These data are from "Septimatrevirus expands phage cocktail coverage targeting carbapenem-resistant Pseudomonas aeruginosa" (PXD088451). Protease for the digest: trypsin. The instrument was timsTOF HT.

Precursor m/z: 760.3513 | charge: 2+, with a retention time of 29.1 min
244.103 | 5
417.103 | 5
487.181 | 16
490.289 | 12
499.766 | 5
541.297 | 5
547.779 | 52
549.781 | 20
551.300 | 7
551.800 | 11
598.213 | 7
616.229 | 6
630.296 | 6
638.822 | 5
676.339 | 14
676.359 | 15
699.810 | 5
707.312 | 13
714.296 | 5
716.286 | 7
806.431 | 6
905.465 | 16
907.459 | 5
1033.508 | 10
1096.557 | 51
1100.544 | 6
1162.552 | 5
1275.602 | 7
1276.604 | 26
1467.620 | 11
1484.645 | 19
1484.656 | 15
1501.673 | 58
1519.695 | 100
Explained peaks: 490.289 y(4) | 676.359 y(6) | 905.465 y(8) | 1033.508 y(9) | 1162.552 y(10) | 1276.604 y(11) | 487.181 b(4) | 716.286 b(6) | 630.296 y(11)-NH3++ | 598.213 b(5)-NH3 | 1519.695 parent
Sequences that fit:
- DQNEQTQGEELTK (0.99)
Modified residues: none
Formula: C60H98N18O28
Monoisotopic mass: 1518.6798 Da
Precursor error: +5.4 ppm
Explained intensity: 40%
Bonds covered: 7 of 12
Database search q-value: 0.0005
Protein match: TolA protein (A0A6M4B7N5)
Precursor neutral mass: 1518.688 Da